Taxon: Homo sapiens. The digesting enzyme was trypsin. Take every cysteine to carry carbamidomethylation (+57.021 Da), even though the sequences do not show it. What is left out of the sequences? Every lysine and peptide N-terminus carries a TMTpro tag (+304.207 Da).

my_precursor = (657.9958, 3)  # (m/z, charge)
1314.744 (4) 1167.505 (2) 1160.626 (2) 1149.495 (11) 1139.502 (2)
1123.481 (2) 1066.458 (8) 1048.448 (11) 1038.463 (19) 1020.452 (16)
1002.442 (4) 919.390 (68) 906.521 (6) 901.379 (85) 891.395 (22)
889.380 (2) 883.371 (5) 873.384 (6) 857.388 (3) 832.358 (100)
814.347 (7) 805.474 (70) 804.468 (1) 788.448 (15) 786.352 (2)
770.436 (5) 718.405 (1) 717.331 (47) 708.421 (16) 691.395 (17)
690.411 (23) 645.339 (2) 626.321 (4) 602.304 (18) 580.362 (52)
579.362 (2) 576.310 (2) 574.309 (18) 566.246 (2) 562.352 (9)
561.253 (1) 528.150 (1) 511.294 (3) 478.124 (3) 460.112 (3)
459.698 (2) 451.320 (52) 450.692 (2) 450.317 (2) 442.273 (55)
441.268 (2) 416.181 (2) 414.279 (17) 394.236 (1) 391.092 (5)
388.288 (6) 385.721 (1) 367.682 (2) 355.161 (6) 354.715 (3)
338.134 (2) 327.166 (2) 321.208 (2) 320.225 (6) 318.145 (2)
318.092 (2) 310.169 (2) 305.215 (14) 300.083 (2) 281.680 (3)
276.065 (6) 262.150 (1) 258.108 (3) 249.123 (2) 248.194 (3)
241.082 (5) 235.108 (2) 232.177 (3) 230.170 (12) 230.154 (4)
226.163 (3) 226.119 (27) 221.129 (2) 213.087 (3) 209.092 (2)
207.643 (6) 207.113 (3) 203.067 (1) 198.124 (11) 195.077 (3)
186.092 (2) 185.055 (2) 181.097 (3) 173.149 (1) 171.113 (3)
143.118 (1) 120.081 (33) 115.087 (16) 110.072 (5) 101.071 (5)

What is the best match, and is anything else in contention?
HCDDSFTPQEK (confident, 99%)

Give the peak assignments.
451.320 (y1) | 226.163 (y1²⁺) | 580.362 (y2) | 708.421 (y3) | 354.715 (y3²⁺) | 805.474 (y4) | 906.521 (y5) | 442.273 (b1) | 602.304 (b2) | 717.331 (b3) | 832.358 (b4) | 919.390 (b5) | 1066.458 (b6) | 1167.505 (b7) | 562.352 (y2-H2O) | 281.680 (y2-H2O²⁺) | 690.411 (y3-H2O) | 691.395 (y3-NH3) | 788.448 (y4-NH3) | 394.236 (y4-H2O²⁺) | 814.347 (b4-H2O) | 901.379 (b5-H2O) | 1048.448 (b6-H2O) | 1149.495 (b7-H2O) | 414.279 (a1) | 574.309 (a2) | 891.395 (a5) | 1038.463 (a6) | 185.055 (DS-H2O internal) | 198.124 (PQ-CO internal) | 203.067 (DS internal) | 207.113 (SF-CO internal) | 221.129 (FT-CO internal) | 226.119 (PQ internal) | 235.108 (SF internal) | 249.123 (FT internal) | 258.108 (QE internal) | 276.065 (CD internal) | 300.083 (DDS-H2O internal) | 318.092 (DDS internal) | 327.166 (TPQ internal) | 355.161 (PQE internal) | 391.092 (CDD internal) | 478.124 (CDDS internal) | 101.071 (imm Q) | 110.072 (imm H) | 120.081 (imm F) | 305.215 (tag ion)

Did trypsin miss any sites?
None present.